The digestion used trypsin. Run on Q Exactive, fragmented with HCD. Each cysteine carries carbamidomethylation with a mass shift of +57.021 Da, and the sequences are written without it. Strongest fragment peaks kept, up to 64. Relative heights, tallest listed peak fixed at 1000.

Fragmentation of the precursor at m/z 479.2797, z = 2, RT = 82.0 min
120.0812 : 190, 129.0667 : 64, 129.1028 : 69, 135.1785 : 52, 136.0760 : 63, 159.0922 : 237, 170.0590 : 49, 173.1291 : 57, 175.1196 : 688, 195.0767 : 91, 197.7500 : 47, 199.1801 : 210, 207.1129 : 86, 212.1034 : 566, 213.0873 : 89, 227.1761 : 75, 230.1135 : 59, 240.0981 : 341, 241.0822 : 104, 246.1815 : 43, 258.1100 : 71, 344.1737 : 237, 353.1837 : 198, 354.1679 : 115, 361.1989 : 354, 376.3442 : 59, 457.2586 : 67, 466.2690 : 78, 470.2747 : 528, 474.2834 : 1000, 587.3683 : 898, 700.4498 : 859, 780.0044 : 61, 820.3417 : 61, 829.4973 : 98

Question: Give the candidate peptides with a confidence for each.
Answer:
#1 QEIILWR (confidence 99%)

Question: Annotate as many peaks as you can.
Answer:
- y1, 175.1196
- y2, 361.1989
- y3, 474.2834
- y4, 587.3683
- y5, 700.4498
- y6, 829.4973
- b2, 258.1100
- y2-NH3, 344.1737
- y3-NH3, 457.2586
- b2-H2O, 240.0981
- b2-NH3, 241.0822
- b3-H2O, 353.1837
- b3-NH3, 354.1679
- b4-H2O, 466.2690
- a2, 230.1135
- precursor-H2O++, 470.2747
- internal II-CO, 199.1801
- internal II, 227.1761
- imm(W), 159.0922